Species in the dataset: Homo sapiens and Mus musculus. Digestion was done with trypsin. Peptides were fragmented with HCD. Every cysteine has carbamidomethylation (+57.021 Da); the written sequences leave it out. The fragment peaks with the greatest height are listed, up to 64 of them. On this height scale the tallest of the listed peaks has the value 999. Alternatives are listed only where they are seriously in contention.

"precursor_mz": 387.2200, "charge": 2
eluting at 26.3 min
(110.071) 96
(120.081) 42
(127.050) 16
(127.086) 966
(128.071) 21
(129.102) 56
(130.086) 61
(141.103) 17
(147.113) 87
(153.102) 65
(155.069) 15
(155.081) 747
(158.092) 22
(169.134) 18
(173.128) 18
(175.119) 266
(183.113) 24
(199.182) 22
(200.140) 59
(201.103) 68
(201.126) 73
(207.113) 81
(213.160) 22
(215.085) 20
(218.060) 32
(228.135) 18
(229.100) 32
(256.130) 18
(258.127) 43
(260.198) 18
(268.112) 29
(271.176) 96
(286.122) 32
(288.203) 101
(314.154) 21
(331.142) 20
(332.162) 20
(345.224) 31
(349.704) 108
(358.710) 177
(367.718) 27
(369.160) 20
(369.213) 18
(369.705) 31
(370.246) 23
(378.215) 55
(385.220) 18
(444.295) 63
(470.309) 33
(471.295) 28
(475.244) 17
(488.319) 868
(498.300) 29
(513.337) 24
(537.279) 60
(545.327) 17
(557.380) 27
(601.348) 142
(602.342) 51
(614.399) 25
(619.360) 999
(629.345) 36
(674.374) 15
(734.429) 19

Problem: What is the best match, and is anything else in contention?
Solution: {"GPMTVLR": "secure"}

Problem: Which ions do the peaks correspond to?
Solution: y5 = 619.360 | a2 = 127.086 | y4 = 488.319 | b2 = 155.081 | y1 = 175.119 | y6++ = 358.710 | y5-H2O = 601.348 | y6-H2O++ = 349.704 | y2 = 288.203 | y2-NH3 = 271.176 | precursor-H2O++ = 378.215 | a3 = 258.127 | y4-H2O = 470.309 | b3 = 286.122 | PM internal = 229.100 | b3-H2O = 268.112 | y4-NH3 = 471.295 | y3-NH3 = 370.246 | y1-NH3 = 158.092 | VL internal = 213.160 | MTV-H2O internal = 314.154 | MTV internal = 332.162 | b4-H2O = 369.160
Probably co-isolated: CGLVIGR, 2+, precursor 387.72. Ions: b2 = 218.060 | b3 = 331.142 | y3 = 345.224 | y4 = 444.295 | y5 = 557.380 | y6 = 614.399